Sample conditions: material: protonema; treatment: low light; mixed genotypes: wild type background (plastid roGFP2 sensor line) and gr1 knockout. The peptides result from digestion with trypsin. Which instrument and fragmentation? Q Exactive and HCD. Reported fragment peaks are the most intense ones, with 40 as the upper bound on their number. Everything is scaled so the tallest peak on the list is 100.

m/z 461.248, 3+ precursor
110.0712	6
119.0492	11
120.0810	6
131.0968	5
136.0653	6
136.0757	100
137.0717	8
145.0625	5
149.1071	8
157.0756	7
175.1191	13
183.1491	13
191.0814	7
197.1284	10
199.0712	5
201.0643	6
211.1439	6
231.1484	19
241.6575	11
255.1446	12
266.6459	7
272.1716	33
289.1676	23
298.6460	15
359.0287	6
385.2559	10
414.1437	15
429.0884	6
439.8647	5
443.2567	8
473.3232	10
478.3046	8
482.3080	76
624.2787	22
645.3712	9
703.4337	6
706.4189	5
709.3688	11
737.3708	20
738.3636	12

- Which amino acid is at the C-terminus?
  Arginine [R].

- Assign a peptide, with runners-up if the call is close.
  M(ox)EHPLLYPLPR
Confidence: secure

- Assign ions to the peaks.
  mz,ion
136.0757,imm(Y)
482.3080,y4
272.1716,y2
624.2787,b5
737.3708,b6
414.1437,b3
183.1491,PL-CO internal
175.1191,y1
255.1446,y2-NH3
241.6575,y4^2+
709.3688,a6
385.2559,y3
645.3712,y5
211.1439,PL internal
110.0712,imm(H)

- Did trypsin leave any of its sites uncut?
  None.

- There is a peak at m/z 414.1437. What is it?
  The signal at m/z 414.1437 corresponds to b3, namely the first 3 residues (MEH), charge 1+.

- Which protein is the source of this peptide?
  Lipoxygenase (LOC112292817, A4ZFY7), residues 416 to 426.